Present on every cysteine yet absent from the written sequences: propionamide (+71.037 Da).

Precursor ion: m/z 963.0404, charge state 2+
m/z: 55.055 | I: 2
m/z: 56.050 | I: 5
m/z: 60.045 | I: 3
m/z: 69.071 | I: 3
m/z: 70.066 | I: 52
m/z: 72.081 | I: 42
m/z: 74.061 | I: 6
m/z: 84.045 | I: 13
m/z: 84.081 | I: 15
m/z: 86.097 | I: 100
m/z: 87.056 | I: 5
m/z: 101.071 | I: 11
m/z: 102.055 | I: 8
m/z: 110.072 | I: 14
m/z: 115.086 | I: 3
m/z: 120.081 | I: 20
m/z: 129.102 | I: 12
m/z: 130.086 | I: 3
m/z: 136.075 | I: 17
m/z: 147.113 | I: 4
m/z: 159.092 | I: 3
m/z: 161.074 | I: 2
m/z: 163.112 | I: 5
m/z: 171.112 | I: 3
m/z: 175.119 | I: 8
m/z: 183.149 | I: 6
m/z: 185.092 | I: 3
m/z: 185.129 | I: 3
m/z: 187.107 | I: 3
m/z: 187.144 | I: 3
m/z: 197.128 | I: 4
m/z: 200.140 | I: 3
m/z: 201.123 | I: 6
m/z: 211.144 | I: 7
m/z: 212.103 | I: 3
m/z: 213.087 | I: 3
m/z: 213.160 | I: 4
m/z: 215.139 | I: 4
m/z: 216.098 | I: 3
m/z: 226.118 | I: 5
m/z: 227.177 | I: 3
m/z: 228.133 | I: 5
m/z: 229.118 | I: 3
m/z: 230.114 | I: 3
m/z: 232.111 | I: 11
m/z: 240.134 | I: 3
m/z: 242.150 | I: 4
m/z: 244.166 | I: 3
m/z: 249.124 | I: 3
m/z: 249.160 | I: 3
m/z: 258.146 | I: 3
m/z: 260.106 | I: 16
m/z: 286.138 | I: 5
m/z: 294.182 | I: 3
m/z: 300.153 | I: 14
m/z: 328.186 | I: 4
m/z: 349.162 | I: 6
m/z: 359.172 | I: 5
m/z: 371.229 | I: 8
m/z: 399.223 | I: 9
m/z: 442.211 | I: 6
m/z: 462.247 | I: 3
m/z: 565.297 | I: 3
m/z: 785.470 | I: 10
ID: LADVLWNSQIPLLICR [90%]
Modified residues: only the fixed ones
Mass error: +3.0 ppm
Matched intensity: 59%
Protein: NEDD8-activating enzyme E1 regulatory subunit (NAE1, Q13564)
Protein positions: 139-154
Organism: Homo sapiens
Neutral mass: 1924.066 Da
Ion assignments:
m/z 175.119: y1
m/z 349.162: y2
m/z 462.247: y3
m/z 785.470: y6
m/z 185.129: b2
m/z 300.153: b3
m/z 399.223: b4
m/z 371.229: a4
m/z 183.149: int. IP-CO
m/z 211.144: int. IP
m/z 213.160: int. VL
m/z 216.098: int. SQ
m/z 227.177: int. LL
m/z 242.150: int. QI
m/z 286.138: int. ADV
m/z 328.186: int. DVL
m/z 60.045: immonium S
m/z 70.066: immonium P
m/z 72.081: immonium V
m/z 84.045: immonium Q-NH3
m/z 86.097: immonium L/I
m/z 87.056: immonium N
m/z 101.071: immonium Q
m/z 159.092: immonium W

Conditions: Biological source: Homo sapiens. The protein sample was treated with trypsin for digestion. Instrument: Q Exactive HF, HCD.